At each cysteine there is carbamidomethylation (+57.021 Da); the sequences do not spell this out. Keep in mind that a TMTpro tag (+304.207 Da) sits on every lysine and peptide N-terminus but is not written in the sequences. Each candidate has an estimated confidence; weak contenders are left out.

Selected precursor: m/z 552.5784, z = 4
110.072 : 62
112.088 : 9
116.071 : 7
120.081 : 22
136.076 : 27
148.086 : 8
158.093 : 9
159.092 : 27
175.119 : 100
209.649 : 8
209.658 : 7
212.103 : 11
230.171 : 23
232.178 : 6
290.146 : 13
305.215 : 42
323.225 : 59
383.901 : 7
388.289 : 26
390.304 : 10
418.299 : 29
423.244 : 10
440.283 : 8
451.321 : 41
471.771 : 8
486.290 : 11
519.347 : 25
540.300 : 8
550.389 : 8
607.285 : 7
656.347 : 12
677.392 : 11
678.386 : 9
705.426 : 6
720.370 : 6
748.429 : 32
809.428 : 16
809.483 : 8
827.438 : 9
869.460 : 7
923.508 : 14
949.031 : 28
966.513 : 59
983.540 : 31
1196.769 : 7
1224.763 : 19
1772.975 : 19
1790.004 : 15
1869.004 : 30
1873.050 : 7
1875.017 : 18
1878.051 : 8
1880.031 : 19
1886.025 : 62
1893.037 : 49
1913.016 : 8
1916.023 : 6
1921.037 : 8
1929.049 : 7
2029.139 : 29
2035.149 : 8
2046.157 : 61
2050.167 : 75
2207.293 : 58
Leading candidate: ITWSKPNVNLRDR (confidence 0.99)
Monoisotopic mass: 2206.2832 Da | Mass error: +0.6 ppm | Share of listed intensity explained: 36% | Backbone bonds with an ion: 6 of 12 | From protein: Titin (TTN, Q8WZ42) | Protein's organism: Homo sapiens
What each peak is: y(1) 175.119, y(2) 290.146, y(8) 983.540, y(12) 1790.004, b(1) 418.299, b(2) 519.347, b(3) 705.426, b(5) 1224.763, y(1)-NH3 158.093, y(5)-NH3 656.347, y(7)-NH3 869.460, y(8)-NH3 966.513, y(12)-NH3 1772.975, a(1) 390.304, a(5) 1196.769, precursor 2207.293, imm. R-NH3 112.088, imm. W 159.092, tag ion 305.215

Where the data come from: The sample material stems from Homo sapiens. Proteins were digested with trypsin. The instrument in this experiment was Q Exactive HF-X. Fragment peaks have been charge-reduced to 1+ wherever their charge could be determined.